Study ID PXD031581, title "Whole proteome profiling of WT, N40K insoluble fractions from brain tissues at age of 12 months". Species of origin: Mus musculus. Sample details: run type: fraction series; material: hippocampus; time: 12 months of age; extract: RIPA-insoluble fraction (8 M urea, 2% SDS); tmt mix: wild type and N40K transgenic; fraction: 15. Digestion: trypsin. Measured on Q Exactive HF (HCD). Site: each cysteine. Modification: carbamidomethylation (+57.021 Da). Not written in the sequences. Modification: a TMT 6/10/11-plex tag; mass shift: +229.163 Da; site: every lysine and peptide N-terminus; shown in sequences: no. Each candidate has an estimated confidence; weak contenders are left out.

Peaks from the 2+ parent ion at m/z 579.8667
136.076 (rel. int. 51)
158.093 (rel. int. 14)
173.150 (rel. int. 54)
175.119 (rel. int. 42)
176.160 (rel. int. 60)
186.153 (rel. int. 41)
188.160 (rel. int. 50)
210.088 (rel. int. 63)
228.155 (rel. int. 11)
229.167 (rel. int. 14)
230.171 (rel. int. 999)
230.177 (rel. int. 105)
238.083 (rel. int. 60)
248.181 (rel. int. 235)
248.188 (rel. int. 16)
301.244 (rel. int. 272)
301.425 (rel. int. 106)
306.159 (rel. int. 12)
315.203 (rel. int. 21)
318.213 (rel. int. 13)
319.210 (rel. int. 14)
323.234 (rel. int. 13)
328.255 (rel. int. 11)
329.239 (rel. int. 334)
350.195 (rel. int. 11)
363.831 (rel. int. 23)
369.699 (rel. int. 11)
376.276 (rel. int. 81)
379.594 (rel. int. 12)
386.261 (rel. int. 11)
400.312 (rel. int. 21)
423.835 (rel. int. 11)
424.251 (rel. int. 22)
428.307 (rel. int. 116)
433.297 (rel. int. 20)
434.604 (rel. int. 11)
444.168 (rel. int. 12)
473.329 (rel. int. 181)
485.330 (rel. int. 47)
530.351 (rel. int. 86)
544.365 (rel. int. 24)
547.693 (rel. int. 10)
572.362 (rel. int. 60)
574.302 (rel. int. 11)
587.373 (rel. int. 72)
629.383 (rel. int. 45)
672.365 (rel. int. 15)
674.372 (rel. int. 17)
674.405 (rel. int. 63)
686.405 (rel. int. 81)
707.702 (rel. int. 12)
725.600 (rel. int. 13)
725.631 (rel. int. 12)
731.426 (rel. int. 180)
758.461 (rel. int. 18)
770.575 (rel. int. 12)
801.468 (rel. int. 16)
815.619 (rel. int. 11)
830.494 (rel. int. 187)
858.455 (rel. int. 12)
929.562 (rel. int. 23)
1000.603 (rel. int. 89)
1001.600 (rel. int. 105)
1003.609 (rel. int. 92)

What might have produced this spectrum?
VVGSGGPK
Reliability: very strong

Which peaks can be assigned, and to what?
{"230.171": "intact tag", "301.244": "a1", "329.239": "b1", "376.276": "y1", "400.312": "a2", "428.307": "b2", "473.329": "y2", "485.330": "b3", "530.351": "y3", "544.365": "a4", "572.362": "b4", "587.373": "y4", "629.383": "b5", "674.405": "y5", "686.405": "b6", "731.426": "y6", "830.494": "y7"}

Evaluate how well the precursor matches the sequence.
Calculated m/z: 579.8660; error: +1.2 ppm.

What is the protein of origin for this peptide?
HEAT repeat-containing protein 1 (Heatr1, G3X9B1), residues 1533 to 1540.

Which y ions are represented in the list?
y1, y2, y3, y4, y5, y6 and y7.

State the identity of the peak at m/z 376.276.
Ion y1 is the peak at m/z 376.276: the last residue (K), charge 1+.